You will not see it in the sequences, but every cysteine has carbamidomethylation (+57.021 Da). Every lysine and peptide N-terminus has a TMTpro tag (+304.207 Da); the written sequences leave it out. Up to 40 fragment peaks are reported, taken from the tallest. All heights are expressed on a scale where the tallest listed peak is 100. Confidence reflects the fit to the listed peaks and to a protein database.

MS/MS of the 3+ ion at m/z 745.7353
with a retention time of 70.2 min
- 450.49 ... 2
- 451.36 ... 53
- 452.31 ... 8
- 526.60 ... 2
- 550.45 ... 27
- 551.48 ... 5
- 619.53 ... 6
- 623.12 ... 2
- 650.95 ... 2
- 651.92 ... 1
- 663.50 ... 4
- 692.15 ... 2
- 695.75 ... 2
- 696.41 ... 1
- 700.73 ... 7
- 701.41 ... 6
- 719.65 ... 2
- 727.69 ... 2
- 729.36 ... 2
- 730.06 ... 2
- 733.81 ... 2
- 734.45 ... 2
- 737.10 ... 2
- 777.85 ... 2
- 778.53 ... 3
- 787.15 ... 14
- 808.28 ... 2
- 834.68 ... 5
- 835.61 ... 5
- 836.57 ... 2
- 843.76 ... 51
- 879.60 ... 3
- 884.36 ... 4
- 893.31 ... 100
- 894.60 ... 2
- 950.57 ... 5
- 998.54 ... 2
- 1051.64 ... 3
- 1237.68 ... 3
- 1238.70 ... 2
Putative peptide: GQGFNAATGEYGDLVK
P(correct): 0.99
Modifications: only the fixed ones
Molecular formula: C87[13C]14H157N21[15N]4O31
Error: +0.5 ppm
Backbone bonds with an ion: 9 of 15
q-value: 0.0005
Precursor neutral mass: 2234.184 Da
Stretches of unproven order: G1-A6, G9-E10
Peak labels: 451.36 [y1], 550.45 [y2], 663.50 [y3], 778.53 [y4], 835.61 [y5], 879.60 [b6], 950.57 [b7], 1051.64 [b8], 1237.68 [b10], 619.53 [b10(2+)], 729.36 [b12(2+)], 787.15 [b13(2+)], 843.76 [b14(2+)], 893.31 [b15(2+)], 834.68 [b14-18(2+)], 452.31 [y1 isotope], 551.48 [y2 isotope], 836.57 [y5 isotope], 1238.70 [b10 isotope]

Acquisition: Species: Streptomyces venezuelae. Experimental condition: strain: NRRL B-65442; material: mycelium from agar colonies; time: 5 days; mixed channels: wild type and mtrA deletion, each on MYM agar and R2YE agar; genome: NZ_CP018074.1. The protease here was trypsin. Fragmentation was carried out by CID, with Orbitrap Eclipse as the instrument. Fragment tolerance: 0.5 m/z.